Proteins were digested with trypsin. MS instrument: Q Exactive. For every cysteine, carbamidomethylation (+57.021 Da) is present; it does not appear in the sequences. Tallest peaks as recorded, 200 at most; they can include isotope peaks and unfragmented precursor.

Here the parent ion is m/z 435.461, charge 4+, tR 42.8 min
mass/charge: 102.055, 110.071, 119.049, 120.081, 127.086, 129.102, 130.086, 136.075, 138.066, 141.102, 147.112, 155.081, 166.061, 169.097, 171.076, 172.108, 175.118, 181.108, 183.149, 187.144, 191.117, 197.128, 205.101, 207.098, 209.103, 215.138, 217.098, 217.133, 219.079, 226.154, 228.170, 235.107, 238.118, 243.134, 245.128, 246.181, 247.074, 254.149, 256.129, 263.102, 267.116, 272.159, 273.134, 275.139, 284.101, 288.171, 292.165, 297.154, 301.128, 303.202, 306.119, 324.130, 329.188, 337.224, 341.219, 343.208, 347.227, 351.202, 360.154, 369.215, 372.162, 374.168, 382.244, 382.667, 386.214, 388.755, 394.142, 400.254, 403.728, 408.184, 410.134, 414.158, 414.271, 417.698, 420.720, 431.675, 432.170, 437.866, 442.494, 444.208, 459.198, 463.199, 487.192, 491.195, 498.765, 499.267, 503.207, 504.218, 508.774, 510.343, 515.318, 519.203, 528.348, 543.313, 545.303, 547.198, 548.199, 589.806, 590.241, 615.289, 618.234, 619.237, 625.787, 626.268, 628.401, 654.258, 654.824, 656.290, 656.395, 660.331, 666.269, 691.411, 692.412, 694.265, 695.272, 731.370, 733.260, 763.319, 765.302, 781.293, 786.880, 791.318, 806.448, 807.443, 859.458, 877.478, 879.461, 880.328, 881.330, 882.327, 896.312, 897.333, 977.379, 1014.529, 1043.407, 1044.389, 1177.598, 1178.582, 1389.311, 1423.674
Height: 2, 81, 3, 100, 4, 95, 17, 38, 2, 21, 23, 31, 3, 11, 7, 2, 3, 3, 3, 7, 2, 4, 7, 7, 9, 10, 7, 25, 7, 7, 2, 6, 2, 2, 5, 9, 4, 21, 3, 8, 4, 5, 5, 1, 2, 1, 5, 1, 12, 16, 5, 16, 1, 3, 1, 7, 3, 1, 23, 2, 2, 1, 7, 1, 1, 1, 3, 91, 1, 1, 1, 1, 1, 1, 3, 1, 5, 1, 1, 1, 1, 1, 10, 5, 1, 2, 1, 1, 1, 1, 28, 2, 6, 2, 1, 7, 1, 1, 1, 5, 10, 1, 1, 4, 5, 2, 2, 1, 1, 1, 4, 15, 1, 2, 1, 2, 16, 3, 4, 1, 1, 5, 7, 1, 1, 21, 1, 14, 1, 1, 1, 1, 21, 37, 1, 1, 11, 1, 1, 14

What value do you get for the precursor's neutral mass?
1737.815 Da, where the mass equals 4 times (m/z − 1.00728).

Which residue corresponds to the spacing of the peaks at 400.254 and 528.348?
A gap of 128.094 fits lysine (K), residue mass 128.095.

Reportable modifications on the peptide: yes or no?
None.

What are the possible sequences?
  APFDMYHADYKPGVK [probable, 95%]

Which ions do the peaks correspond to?
110.071 is Imm-H, 120.081 is Imm-F, 127.086 is internal PG-CO, 129.102 is y1-H2O, 130.086 is y1-NH3, 136.075 is Imm-Y, 141.102 is a2, 147.112 is y1, 155.081 is internal PG, 169.097 is b2, 181.108 is internal HA-CO, 209.103 is internal HA, 217.133 is internal PF-CO, 219.079 is internal DM-CO, 226.154 is internal KP, 228.170 is y2-H2O, 235.107 is internal FD-CO, 245.128 is internal PF, 246.181 is y2, 247.074 is internal DM, 254.149 is internal PGV, 263.102 is internal FD, 273.134 is internal YH-CO, 288.171 is a3, 292.165 is internal YK, 301.128 is internal YH, 303.202 is y3, 324.130 is internal HAD, 360.154 is internal PFD, 382.244 is y4-H2O, 394.142 is internal FDM, 400.254 is y4, 403.728 is y7++, 410.134 is internal DMY, 417.698 is y14++++, 431.675 is b7++, 432.170 is internal MYH, 487.192 is internal YHAD, 491.195 is internal PFDM, 498.765 is y9-H2O++, 503.207 is internal MYHA, 528.348 is y5, 547.198 is internal DMYH, 548.199 is internal DMYH iso1, 654.258 is internal PFDMY, 654.824 is y11++, 691.411 is y6, 692.412 is y6 iso1, 791.318 is internal PFDMYH, 859.458 is y8-H2O, 877.478 is y8, 1014.529 is y9, 1177.598 is y10, 1423.674 is y12